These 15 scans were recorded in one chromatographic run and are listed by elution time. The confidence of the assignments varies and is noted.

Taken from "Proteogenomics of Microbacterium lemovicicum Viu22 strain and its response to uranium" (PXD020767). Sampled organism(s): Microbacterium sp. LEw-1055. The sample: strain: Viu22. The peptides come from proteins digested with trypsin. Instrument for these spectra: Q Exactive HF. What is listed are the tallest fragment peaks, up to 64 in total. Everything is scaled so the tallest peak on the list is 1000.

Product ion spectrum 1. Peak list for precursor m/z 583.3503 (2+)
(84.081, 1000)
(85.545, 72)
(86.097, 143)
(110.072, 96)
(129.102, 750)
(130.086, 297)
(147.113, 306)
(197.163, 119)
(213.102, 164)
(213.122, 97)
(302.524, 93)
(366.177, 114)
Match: KLIHDIVAEK
How sure: low, 60%
Runners-up: none close
Interpreted peaks: 84.081 [immonium K-NH3] | 86.097 [immonium L/I] | 110.072 [immonium H] | 129.102 [y(1)-H2O] | 130.086 [y(1)-NH3] | 147.113 [y(1)] | 366.177 [internal IHD]

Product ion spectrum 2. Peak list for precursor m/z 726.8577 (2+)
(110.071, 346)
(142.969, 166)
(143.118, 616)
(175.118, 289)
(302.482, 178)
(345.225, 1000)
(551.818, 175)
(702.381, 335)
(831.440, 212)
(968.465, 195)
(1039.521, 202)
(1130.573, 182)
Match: GLGGEAHELEDGIR
How sure: fairly high, 90%
Runners-up: none close
Formula: C60H97N19O23; Theoretical neutral mass: 1451.7005 Da
Interpreted peaks: 110.071 [immonium H] | 143.118 [a(2)] | 175.118 [y(1)] | 345.225 [y(3)] | 702.381 [y(6)] | 968.465 [y(8)] | 1039.521 [y(9)]

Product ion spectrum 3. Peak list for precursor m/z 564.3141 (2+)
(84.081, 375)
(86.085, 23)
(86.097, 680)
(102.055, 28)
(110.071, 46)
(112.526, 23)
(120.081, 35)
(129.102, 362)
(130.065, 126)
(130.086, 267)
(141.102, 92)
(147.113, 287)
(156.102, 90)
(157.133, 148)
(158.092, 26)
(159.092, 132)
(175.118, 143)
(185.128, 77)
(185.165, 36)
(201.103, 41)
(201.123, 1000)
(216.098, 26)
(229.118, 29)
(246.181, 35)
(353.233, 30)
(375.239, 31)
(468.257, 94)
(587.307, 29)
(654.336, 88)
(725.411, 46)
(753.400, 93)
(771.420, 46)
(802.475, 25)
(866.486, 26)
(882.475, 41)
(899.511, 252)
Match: TVDATKHISR
How sure: low, 45%
Runners-up: none close
Interpreted peaks: 84.081 [immonium K-NH3] | 86.097 [immonium L/I] | 110.071 [immonium H] | 158.092 [y(1)-NH3] | 175.118 [y(1)] | 201.123 [b(2)] | 375.239 [y(3)] | 468.257 [b(9)-H2O++] | 753.400 [b(7)] | 866.486 [b(8)]

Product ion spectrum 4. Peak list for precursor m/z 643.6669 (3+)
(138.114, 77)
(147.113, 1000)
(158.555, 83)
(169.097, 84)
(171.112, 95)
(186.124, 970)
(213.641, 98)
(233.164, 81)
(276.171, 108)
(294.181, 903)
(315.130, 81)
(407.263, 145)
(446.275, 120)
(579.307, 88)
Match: LGKFENGPHDLAAGDIFK
How sure: fairly high, 90%
Runners-up: none close
Formula: C88H133N23O26; Theoretical neutral mass: 1927.9792 Da
Interpreted peaks: 147.113 [y(1)] | 171.112 [b(2)] | 186.124 [internal GK] | 276.171 [y(2)-H2O] | 294.181 [y(2)] | 315.130 [internal AAGD] | 407.263 [y(3)] | 446.275 [b(4)] | 579.307 [y(5)]

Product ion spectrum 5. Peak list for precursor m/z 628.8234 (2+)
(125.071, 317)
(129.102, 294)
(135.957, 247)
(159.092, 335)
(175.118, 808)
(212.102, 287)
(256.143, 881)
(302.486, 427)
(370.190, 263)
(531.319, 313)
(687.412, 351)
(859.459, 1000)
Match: GGPWGDGVAATLR
How sure: fairly high, 90%
Runners-up: none close
Formula: C55H85N17O17; Theoretical neutral mass: 1255.6309 Da
Interpreted peaks: 159.092 [immonium W] | 175.118 [y(1)] | 212.102 [b(3)] | 531.319 [y(5)] | 687.412 [y(7)] | 859.459 [y(9)]

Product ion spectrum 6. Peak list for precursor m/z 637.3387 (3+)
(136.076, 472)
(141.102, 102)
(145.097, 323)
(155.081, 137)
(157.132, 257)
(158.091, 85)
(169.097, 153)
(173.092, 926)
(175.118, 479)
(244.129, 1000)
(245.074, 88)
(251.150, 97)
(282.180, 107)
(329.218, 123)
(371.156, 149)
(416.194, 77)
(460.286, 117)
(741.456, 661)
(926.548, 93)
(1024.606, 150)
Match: TAAIPGTDEQGQPAILATR
How sure: fairly high, 90%
Runners-up: none close
Formula: C81H136N24O29; Theoretical neutral mass: 1908.9905 Da
Interpreted peaks: 141.102 [internal PA-CO] | 145.097 [a(2)] | 155.081 [b(2)-H2O] | 158.091 [y(1)-NH3] | 169.097 [internal PA] | 173.092 [b(2)] | 175.118 [y(1)] | 244.129 [b(3)] | 245.074 [internal DE] | 282.180 [internal AIP] | 371.156 [internal PGTD] | 460.286 [y(4)] | 741.456 [y(7)]

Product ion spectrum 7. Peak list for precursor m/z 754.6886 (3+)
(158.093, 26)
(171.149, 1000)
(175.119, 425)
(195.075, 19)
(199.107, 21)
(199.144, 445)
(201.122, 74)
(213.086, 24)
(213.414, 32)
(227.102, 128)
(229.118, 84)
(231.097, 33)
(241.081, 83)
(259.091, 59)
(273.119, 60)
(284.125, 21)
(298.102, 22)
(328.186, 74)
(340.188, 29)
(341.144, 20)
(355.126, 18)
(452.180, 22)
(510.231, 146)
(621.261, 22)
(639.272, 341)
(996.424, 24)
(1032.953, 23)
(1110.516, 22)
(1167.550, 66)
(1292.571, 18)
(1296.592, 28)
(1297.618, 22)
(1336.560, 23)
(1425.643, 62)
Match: VVEEGGPELAERLEDEGYDR
How sure: fairly high, 90%
Runners-up: none close
Formula: C95H148N26O38; Theoretical neutral mass: 2261.0448 Da
Interpreted peaks: 158.093 [y(1)-NH3] | 171.149 [a(2)] | 175.119 [y(1)] | 199.107 [internal PE-CO] | 199.144 [b(2)] | 201.122 [internal VE-CO] | 227.102 [internal PE] | 229.118 [internal VE] | 231.097 [internal EE-CO] | 241.081 [internal EE-H2O] | 259.091 [internal EE] | 273.119 [y(2)-NH3] | 284.125 [internal GPE] | 328.186 [b(3)] | 340.188 [internal PEL] | 341.144 [internal EGGP] | 510.231 [y(4)] | 621.261 [y(5)-H2O] | 639.272 [y(5)] | 996.424 [y(8)]

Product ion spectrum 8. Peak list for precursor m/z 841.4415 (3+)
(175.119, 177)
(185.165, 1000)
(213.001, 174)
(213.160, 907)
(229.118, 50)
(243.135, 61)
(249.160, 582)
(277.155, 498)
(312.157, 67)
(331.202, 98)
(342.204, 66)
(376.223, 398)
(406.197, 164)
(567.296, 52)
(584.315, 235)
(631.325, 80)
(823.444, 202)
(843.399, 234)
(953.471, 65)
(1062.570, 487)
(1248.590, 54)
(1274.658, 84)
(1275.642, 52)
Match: VIYLEPDVYRPDAPAPAAPGSPAR
How sure: fairly high, 90%
Runners-up: none close
Formula: C115H176N30O34; Theoretical neutral mass: 2521.2965 Da
Interpreted peaks: 175.119 [y(1)] | 185.165 [a(2)] | 213.160 [b(2)] | 243.135 [internal LE] | 249.160 [internal IY-CO] | 277.155 [internal IY] | 312.157 [internal PDV] | 376.223 [b(3)] | 406.197 [internal YLE] | 584.315 [y(6)] | 631.325 [internal PDVYR] | 823.444 [y(9)] | 1062.570 [y(12)] | 1274.658 [y(14)]

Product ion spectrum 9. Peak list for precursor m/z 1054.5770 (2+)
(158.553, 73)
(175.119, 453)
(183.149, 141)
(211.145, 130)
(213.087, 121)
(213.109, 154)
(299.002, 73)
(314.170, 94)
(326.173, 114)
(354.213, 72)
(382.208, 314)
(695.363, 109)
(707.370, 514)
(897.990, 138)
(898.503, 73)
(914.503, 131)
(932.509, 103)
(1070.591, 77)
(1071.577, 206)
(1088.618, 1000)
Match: VVDPLGNPIDGLGTVATTGRR
How sure: low, 60%
Runners-up: none close
Interpreted peaks: 175.119 [y(1)] | 183.149 [internal PL-CO] | 211.145 [internal PL] | 213.087 [internal DP] | 314.170 [b(3)] | 326.173 [internal DPL] | 382.208 [internal PLGN] | 695.363 [b(7)] | 897.990 [y(18)++] | 1070.591 [y(11)-H2O] | 1071.577 [y(11)-NH3] | 1088.618 [y(11)]

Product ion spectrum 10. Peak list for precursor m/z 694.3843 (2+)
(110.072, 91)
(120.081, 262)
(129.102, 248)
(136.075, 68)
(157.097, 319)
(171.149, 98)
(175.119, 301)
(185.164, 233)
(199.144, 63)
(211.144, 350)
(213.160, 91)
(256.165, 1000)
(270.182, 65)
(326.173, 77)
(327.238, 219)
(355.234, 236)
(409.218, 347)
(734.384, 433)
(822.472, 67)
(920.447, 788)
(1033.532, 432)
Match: VGVVIGEPLDFSR
How sure: high, 99%
Runners-up: none close
Formula: C63H102N16O19; Theoretical neutral mass: 1386.7507 Da
Interpreted peaks: 120.081 [immonium F] | 129.102 [a(2)] | 157.097 [b(2)] | 171.149 [internal VV-CO] | 175.119 [y(1)] | 185.164 [internal VI-CO] | 199.144 [internal VV] | 211.144 [internal PL] | 213.160 [internal VI] | 256.165 [b(3)] | 270.182 [internal VIG] | 326.173 [internal PLD] | 327.238 [a(4)] | 355.234 [b(4)] | 409.218 [y(3)] | 734.384 [y(6)] | 920.447 [y(8)] | 1033.532 [y(9)]

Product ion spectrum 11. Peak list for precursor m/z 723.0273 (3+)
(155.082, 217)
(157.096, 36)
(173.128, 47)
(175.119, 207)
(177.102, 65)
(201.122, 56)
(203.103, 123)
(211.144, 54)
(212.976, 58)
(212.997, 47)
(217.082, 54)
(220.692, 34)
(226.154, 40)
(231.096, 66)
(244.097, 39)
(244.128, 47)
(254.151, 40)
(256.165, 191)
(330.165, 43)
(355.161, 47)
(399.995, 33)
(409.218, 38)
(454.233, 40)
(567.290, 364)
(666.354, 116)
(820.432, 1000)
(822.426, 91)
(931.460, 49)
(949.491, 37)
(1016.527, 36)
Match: VGVISELDDSGFQPGVSASFR
How sure: fairly high, 90%
Runners-up: none close
Formula: C95H147N25O33; Theoretical neutral mass: 2166.0593 Da
Interpreted peaks: 155.082 [internal PG] | 157.096 [b(2)] | 173.128 [internal IS-CO] | 175.119 [y(1)] | 201.122 [internal IS] | 217.082 [internal SE] | 244.128 [internal GVS] | 254.151 [internal PGV] | 256.165 [b(3)] | 330.165 [internal ISE] | 409.218 [y(3)] | 567.290 [y(5)] | 666.354 [y(6)] | 820.432 [y(8)] | 931.460 [y(9)-NH3]

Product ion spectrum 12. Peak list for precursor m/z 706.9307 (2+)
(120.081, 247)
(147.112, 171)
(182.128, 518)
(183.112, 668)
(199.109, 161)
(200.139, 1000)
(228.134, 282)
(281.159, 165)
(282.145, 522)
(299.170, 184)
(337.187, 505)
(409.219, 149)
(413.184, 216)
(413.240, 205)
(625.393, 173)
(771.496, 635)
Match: QVAMLVPTTLLVK
How sure: fairly high, 90%
Runners-up: none close
Formula: C65H117N15O17S; Theoretical neutral mass: 1411.8473 Da
Interpreted peaks: 147.112 [y(1)] | 199.109 [internal PT] | 200.139 [a(2)] | 228.134 [b(2)] | 281.159 [b(3)-H2O] | 282.145 [b(3)-NH3] | 299.170 [b(3)] | 413.184 [b(4)-NH3] | 413.240 [internal PTTL] | 625.393 [internal PTTLLV] | 771.496 [y(7)]

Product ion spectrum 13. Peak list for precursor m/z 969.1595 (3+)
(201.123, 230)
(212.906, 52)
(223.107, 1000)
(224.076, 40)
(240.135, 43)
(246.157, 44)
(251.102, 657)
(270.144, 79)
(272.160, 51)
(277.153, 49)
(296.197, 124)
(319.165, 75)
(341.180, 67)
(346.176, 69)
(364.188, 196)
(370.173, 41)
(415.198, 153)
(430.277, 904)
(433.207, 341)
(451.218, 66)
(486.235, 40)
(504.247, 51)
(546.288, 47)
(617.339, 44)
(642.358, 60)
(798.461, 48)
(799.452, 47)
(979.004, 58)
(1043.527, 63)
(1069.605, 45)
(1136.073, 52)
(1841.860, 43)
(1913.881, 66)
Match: SYLSLASVEGGMEIEELAVERPDALAR
How sure: fairly high, 90%
Runners-up: none close
Formula: C125H205N33O44S; Theoretical neutral mass: 2904.4539 Da
Interpreted peaks: 201.123 [internal LS] | 223.107 [a(2)] | 246.157 [y(2)] | 251.102 [b(2)] | 272.160 [internal SLA] | 277.153 [internal YL] | 346.176 [b(3)-H2O] | 364.188 [b(3)] | 430.277 [y(4)] | 433.207 [b(4)-H2O] | 451.218 [b(4)] | 546.288 [b(5)-H2O] | 617.339 [b(6)-H2O] | 642.358 [y(6)] | 798.461 [y(7)] | 1136.073 [y(21)++]

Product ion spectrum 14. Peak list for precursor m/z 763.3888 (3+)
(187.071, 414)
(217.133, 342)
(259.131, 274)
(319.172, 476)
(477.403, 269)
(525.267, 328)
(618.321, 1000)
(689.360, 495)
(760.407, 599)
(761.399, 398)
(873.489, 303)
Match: GEAPFFEPGLQEILAAGIESGR
How sure: fairly high, 90%
Runners-up: none close
Formula: C103H158N26O33; Theoretical neutral mass: 2287.1485 Da
Interpreted peaks: 187.071 [b(2)] | 319.172 [y(3)] | 525.267 [internal PGLQE] | 618.321 [y(6)] | 689.360 [y(7)] | 760.407 [y(8)] | 873.489 [y(9)]

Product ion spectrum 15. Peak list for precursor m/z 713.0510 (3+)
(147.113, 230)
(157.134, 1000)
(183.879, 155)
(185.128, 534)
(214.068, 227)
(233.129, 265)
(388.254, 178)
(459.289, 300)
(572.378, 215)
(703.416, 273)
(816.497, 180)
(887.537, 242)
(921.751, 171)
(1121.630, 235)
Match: ALDSAANPYLAYALMLAAGLK
How sure: fairly high, 90%
Runners-up: none close
Formula: C98H157N23O28S; Theoretical neutral mass: 2136.1289 Da
Interpreted peaks: 147.113 [y(1)] | 157.134 [a(2)] | 185.128 [b(2)] | 388.254 [y(4)] | 459.289 [y(5)] | 572.378 [y(6)] | 703.416 [y(7)] | 816.497 [y(8)] | 887.537 [y(9)] | 1121.630 [y(11)]